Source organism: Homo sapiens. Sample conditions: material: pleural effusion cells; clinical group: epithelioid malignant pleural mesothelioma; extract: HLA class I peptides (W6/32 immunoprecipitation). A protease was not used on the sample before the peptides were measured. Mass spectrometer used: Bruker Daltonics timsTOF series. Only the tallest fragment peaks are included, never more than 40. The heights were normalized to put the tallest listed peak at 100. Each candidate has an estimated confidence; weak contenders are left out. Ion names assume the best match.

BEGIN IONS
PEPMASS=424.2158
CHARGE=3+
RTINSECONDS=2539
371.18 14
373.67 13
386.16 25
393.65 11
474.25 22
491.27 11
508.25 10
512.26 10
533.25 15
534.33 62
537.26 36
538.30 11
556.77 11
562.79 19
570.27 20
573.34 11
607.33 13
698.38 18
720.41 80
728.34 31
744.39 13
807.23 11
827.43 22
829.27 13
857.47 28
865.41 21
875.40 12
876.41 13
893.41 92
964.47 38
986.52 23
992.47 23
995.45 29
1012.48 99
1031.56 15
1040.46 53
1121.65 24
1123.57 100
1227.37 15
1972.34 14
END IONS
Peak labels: 1123.57 (y8) | 1012.48 (a7) | 893.41 (b6) | 720.41 (y5) | 534.33 (y4) | 1040.46 (b7) | 857.47 (y6) | 986.52 (y7) | 865.41 (a6) | 570.27 (b8++) | 876.41 (b6-NH3) | 875.40 (b6-H2O)
First choice: FHEHWRFVL (99%)
Chemical formula: C63H83N17O12 | Calculated mass: 1269.6407 Da | Cleavages seen: 8 of 8 | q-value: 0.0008 | Source protein: Translin (TSN, Q15631) | Location: 87-95